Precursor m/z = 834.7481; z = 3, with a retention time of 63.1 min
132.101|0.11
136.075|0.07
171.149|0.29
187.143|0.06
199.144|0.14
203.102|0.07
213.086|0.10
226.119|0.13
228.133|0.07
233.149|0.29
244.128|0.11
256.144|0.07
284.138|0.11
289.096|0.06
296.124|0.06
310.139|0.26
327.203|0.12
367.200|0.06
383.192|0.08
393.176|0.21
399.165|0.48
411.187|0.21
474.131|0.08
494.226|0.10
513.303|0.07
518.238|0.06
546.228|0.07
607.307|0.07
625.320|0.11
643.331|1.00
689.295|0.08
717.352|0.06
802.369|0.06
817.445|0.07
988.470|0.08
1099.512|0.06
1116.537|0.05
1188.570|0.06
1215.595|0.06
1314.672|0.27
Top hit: VVQC[Carbamidomethyl]SDLGLDKVPWDFPPDTTL (90%)
Modifications: carbamidomethylation on C4
Monoisotopic mass: 2501.2148 Da
Error: +3.1 ppm
Cleavages seen: 9 of 21
Taxon: Mus musculus
Observed mass: 2501.222 Da
Cleavage: one end was not made by the enzyme
Labelled peaks:
132.101|0.11 (y1)
136.075|0.07 (none)
171.149|0.29 (a2)
187.143|0.06 (none)
199.144|0.14 (b2)
203.102|0.07 (internal-TT)
213.086|0.10 (internal-PD)
226.119|0.13 (none)
228.133|0.07 (internal-VQ)
233.149|0.29 (y2)
244.128|0.11 (internal-DK)
256.144|0.07 (internal-PW-CO)
284.138|0.11 (internal-PW)
289.096|0.06 (internal-QC[Carbamidomethyl])
296.124|0.06 (none)
310.139|0.26 (internal-PPD)
327.203|0.12 (b3)
367.200|0.06 (none)
383.192|0.08 (none)
393.176|0.21 (none)
399.165|0.48 (internal-PWD)
411.187|0.21 (internal-PPDT)
474.131|0.08 (none)
494.226|0.10 (none)
513.303|0.07 (none)
518.238|0.06 (none)
546.228|0.07 (none)
607.307|0.07 (none)
625.320|0.11 (y6-H2O)
643.331|1.00 (y6)
689.295|0.08 (b6)
717.352|0.06 (none)
802.369|0.06 (b7)
817.445|0.07 (none)
988.470|0.08 (none)
1099.512|0.06 (none)
1116.537|0.05 (none)
1188.570|0.06 (y10)
1215.595|0.06 (b11)
1314.672|0.27 (b12)

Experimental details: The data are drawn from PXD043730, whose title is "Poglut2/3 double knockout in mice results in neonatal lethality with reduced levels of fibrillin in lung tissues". Material from Mus musculus was analysed. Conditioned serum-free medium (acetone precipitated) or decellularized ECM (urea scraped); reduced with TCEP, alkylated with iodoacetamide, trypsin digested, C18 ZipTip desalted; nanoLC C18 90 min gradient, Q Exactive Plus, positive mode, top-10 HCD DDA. The peptides come from proteins digested with trypsin. Fragmentation = HCD.